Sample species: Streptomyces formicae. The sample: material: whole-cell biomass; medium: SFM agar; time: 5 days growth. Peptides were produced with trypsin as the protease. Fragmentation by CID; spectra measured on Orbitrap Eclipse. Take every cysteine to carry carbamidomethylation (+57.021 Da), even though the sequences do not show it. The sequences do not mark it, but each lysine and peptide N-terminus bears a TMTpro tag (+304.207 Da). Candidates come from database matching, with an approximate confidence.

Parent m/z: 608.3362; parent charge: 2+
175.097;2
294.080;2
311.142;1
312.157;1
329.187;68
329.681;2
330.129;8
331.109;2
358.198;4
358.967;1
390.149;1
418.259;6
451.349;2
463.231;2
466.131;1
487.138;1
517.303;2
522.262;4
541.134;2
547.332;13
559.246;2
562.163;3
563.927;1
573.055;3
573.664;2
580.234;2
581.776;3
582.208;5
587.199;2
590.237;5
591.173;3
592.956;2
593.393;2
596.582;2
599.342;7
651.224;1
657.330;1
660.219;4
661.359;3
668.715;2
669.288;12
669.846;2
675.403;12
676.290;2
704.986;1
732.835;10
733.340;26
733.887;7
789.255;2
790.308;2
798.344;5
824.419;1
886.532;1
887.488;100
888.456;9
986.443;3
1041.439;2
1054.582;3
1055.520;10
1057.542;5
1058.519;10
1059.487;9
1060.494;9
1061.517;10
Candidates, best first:
#1 LEQPDGPR - probable
Elemental formula: C46[13C]7H87N13[15N]2O17; Precursor mass error: -0.1 ppm; Cleavages seen: 4 of 7; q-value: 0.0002; Protein: Proteasome subunit beta (prcB, A0ABY3WNF0); Species: Streptomyces formicae; Measured neutral mass: 1214.658 Da
Ion assignments: y3-NH3 at 312.157, y3 at 329.187, b2 at 547.332, precursor-H2O^2+ at 599.342, b3 at 675.403, y7 at 798.344, b5 at 887.488